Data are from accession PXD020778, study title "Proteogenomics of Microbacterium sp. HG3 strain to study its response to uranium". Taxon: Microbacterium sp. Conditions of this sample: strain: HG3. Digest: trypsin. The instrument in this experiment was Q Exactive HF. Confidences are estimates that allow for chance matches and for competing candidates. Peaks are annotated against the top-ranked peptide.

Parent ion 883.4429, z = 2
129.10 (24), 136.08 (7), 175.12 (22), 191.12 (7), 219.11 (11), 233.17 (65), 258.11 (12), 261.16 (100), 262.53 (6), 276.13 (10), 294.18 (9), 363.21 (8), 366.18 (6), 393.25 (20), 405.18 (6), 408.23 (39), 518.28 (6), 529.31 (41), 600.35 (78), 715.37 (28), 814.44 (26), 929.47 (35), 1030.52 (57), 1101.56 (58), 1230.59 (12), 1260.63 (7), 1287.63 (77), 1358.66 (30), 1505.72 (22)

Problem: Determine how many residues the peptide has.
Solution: The peptide is 17 residues long.

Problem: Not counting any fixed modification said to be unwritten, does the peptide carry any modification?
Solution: No, none to report.

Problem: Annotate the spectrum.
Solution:
175.12	y1
529.31	y5
600.35	y6
715.37	y7
814.44	y8
929.47	y9
1030.52	y10
1101.56	y11
1230.59	y12
1287.63	y13
1358.66	y14
1505.72	y15
261.16	b2
408.23	b3
518.28	b5-18
233.17	a2
191.12	internal FA-28
219.11	internal FA
258.11	internal AGE
276.13	internal FAG
366.18	internal FFA
405.18	internal FAGE

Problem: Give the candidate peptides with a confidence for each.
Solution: LFFAGEATDVDAPGTVR, probability 99%

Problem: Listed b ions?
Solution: b2 and b3.

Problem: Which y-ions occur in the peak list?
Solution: y1, y5, y6, y7, y8, y9, y10, y11, y12, y13, y14 and y15.

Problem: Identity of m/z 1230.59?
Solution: m/z 1230.59 corresponds to y12, i.e. the last 12 residues (EATDVDAPGTVR), charge 1+.